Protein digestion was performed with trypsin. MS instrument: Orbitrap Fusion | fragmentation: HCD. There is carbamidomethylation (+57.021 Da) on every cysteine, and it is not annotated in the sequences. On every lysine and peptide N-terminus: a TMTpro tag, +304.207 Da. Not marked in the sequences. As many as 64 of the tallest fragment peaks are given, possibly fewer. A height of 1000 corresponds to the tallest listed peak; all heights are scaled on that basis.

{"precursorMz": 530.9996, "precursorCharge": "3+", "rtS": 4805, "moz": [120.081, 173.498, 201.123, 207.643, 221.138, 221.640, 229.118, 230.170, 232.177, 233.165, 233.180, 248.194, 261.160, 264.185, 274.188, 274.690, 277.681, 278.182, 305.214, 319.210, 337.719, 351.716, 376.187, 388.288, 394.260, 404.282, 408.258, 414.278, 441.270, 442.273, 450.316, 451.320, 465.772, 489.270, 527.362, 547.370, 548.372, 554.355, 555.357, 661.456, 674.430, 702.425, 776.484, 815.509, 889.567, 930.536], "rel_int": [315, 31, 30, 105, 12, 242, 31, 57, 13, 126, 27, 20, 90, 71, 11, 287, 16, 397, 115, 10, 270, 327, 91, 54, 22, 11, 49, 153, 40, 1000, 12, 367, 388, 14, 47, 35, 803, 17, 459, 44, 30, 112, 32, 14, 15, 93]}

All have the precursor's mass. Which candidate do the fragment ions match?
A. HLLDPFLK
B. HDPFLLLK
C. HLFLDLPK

C, HLFLDLPK. Series b and y, matched ions: 5 for A, 3 for B and 16 for C.

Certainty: near certain
Peak identities: 120.081 [imm F], 201.123 [internal LD-CO], 221.640 [b1 2+], 229.118 [internal LD], 233.165 [internal LF-CO], 261.160 [internal LF], 274.690 [y2 2+], 278.182 [b2 2+], 305.214 [intact tag], 351.716 [b3 2+], 376.187 [internal FLD], 408.258 [b4 2+], 414.278 [a1], 442.273 [b1], 451.320 [y1], 465.772 [b5 2+], 489.270 [internal LFLD], 527.362 [a2], 548.372 [y2], 555.357 [b2], 661.456 [y3], 674.430 [a3], 702.425 [b3], 776.484 [y4], 815.509 [b4], 889.567 [y5], 930.536 [b5]